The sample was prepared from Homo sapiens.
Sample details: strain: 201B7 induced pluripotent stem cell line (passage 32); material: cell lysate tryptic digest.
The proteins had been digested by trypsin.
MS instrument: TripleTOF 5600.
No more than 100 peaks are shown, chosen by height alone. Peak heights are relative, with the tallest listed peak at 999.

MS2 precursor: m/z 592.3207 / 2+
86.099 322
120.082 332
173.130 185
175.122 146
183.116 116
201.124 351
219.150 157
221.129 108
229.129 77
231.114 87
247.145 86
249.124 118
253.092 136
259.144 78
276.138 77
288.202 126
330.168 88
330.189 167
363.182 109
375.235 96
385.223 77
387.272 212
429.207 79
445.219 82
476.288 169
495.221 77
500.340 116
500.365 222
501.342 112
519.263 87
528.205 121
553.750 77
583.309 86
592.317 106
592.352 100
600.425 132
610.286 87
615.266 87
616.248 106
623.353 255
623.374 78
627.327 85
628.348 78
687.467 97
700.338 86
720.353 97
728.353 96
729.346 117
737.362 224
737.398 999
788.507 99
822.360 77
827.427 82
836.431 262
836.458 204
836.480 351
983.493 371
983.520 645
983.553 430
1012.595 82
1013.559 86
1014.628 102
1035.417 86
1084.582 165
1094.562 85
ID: VTFVNFTVTR, probability 0.99
Calculated mass: 1182.6397 Da
Matched intensity: 37%
Bond coverage: 8 of 9
Protein match: Cytoplasmic dynein 1 heavy chain 1 (DYNC1H1, Q14204)
Protein's organism: Homo sapiens
Explained peaks:
Imm-F 120.082
a2 173.130
y1 175.122
b2-H2O 183.116
b2 201.124
y2-NH3 259.144
b3-H2O 330.189
y3 375.235
y4 476.288
y5 623.353
y6 737.398
y7 836.458
y8 983.520
y9 1084.582